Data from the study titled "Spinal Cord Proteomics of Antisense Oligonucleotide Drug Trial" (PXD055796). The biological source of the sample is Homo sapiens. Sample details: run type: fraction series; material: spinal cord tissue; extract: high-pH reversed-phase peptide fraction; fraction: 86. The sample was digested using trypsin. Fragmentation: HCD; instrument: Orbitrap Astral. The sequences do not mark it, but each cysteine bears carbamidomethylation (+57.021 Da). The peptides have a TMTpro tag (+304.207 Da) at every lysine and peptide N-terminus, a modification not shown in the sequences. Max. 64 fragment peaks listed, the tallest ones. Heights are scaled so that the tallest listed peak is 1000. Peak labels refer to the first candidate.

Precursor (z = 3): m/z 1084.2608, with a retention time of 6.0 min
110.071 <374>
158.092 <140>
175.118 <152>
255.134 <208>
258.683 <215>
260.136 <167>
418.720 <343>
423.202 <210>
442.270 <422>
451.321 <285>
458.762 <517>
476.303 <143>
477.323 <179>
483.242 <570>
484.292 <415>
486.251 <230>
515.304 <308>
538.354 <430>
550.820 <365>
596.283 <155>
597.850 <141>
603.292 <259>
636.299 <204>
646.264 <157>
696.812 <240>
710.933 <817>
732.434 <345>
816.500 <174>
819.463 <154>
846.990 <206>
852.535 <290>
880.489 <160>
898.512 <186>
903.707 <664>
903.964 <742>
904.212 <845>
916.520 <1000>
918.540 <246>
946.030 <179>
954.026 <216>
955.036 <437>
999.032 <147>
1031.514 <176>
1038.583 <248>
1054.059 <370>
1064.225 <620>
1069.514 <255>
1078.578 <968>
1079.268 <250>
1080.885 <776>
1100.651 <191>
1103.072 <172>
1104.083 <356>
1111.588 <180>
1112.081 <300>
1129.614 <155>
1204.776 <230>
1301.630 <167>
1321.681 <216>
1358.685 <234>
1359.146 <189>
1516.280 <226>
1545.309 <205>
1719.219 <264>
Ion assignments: 451.321 [y1] | 538.354 [y2] | 732.434 [y4] | 819.463 [y5] | 916.520 [y6] | 458.762 [y6 2+] | 515.304 [y7 2+] | 1100.651 [y8] | 550.820 [y8 2+] | 852.535 [b2] | 484.292 [b3 2+] | 597.850 [b6 2+] | 710.933 [b8 2+] | 955.036 [b12 2+] | 1111.588 [b15 2+] | 898.512 [y6-H2O] | 946.030 [b12-H2O 2+] | 1103.072 [b15-NH3 2+] | 1078.578 [p-NH3 3+] | 110.071 [imm(H)] | 1112.081 [b15 2+ iso1]
Candidate: KDDGGIIICEAQNQALPSGHSK [confident, 99%]
Elemental formula: C121[13C]21H235N33[15N]6O44S | Theoretical neutral mass: 3249.7597 Da | Mass error: +0.3 ppm | Intensity explained: 40% | Protein: Cell adhesion molecule 4 (CADM4, Q8NFZ8) | Observed mass: 3249.761 Da | Order not fixed by the main ion series: K1-D2, G4-I6, C9-Q12, N13-Q14, G19-H20